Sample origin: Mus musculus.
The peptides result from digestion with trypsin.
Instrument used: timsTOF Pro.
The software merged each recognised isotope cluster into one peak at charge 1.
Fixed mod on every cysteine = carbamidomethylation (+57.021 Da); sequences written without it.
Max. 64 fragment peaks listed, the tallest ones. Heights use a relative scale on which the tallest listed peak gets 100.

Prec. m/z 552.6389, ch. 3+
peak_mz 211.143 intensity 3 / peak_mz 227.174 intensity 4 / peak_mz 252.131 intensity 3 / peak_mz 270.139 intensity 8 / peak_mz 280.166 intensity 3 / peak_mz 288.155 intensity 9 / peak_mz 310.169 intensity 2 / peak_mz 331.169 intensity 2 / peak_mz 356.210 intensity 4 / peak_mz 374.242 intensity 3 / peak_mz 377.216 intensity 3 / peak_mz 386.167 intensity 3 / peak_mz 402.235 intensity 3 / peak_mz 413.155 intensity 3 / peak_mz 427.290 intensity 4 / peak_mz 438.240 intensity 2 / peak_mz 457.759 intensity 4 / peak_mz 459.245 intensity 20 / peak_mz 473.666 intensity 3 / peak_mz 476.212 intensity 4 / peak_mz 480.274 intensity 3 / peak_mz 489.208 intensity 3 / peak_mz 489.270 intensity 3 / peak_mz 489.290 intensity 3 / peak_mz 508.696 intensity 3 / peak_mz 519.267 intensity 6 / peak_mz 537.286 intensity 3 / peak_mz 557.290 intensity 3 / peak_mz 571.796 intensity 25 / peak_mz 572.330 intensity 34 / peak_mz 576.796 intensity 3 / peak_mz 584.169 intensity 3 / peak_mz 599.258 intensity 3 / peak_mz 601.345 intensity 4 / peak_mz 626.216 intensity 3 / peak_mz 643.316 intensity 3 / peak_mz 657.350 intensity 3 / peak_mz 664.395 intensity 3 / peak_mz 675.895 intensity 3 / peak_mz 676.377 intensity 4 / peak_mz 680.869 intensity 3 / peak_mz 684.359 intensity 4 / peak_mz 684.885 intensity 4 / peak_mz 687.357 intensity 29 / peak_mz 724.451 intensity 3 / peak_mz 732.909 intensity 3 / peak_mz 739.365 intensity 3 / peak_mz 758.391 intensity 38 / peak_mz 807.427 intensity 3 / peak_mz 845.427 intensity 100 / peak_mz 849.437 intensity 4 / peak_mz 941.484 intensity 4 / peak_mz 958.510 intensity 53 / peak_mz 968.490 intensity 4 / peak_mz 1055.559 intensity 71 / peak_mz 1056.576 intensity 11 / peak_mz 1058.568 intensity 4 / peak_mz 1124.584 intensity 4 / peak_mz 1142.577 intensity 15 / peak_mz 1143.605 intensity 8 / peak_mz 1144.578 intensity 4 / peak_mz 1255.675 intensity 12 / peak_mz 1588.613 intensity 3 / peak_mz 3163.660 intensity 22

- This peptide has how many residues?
  The peptide is 15 residues long.

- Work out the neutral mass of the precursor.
  The calculation (m/z − 1.00728) × 3 returns 1654.895 Da.

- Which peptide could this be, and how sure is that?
  SSLILSPLSADLFHR
Probability correct: 0.99

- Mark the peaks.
  211.143 internal PL | 227.174 internal LI | 288.155 b3 | 427.290 internal SLIL | 459.245 y3 | 571.796 y10++ | 572.330 y4 | 601.345 b6 | 676.377 y12-NH3++ | 684.885 y12++ | 687.357 y5 | 732.909 y13-NH3++ | 758.391 y6 | 845.427 y7 | 941.484 y8-NH3 | 958.510 y8 | 1055.559 y9 | 1124.584 y10-H2O | 1142.577 y10 | 1255.675 y11